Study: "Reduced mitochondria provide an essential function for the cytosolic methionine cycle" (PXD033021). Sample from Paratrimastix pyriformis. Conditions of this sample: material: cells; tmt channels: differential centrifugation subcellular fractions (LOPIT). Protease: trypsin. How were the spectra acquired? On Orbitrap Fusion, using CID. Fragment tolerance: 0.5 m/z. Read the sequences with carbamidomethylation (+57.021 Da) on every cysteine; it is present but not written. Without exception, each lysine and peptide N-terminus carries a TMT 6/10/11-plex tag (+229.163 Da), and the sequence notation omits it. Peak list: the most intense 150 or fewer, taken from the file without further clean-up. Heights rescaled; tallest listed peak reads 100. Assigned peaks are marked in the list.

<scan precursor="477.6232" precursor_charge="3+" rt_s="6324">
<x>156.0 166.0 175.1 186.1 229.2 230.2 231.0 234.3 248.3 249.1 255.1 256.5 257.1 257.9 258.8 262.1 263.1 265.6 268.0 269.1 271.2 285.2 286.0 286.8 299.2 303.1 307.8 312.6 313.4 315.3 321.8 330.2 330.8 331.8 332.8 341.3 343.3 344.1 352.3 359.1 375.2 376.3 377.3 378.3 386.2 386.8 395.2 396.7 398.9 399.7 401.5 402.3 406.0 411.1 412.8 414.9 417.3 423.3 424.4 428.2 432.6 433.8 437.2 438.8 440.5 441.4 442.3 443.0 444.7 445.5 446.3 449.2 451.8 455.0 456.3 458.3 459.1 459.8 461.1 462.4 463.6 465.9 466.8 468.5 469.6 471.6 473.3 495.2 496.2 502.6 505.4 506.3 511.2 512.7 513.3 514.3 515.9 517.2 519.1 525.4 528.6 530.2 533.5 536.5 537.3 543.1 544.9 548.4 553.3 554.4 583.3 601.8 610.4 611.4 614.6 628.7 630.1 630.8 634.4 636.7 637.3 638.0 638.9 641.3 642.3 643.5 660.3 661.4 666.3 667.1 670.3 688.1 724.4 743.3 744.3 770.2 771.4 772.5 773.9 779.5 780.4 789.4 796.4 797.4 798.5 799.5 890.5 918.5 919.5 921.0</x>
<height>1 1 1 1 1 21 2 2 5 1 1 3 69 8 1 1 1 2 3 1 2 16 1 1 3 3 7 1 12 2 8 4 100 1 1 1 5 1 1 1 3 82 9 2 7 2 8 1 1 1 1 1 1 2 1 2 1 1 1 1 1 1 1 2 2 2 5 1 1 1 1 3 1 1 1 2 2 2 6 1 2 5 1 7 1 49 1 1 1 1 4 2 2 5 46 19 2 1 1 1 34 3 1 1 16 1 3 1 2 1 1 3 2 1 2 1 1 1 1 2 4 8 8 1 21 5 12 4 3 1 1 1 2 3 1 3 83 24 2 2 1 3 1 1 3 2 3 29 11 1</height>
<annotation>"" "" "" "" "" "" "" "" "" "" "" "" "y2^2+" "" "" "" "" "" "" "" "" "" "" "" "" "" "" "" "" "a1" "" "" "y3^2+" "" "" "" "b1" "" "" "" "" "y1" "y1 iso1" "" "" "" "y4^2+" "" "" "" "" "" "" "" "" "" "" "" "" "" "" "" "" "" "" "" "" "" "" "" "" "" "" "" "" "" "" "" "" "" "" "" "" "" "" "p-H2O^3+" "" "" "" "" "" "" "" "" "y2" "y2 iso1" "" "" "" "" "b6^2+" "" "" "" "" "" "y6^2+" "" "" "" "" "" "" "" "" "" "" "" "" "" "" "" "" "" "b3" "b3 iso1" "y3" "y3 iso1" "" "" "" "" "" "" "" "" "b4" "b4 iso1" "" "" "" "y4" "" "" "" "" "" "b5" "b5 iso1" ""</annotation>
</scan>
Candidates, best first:
1. IWLEFHK 99%
Formula: C65[13C]8H109N13[15N]2O14; Calculated mass: 1429.8488 Da; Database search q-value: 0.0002; Species: Paratrimastix pyriformis; Stretches of unproven order: W2-L3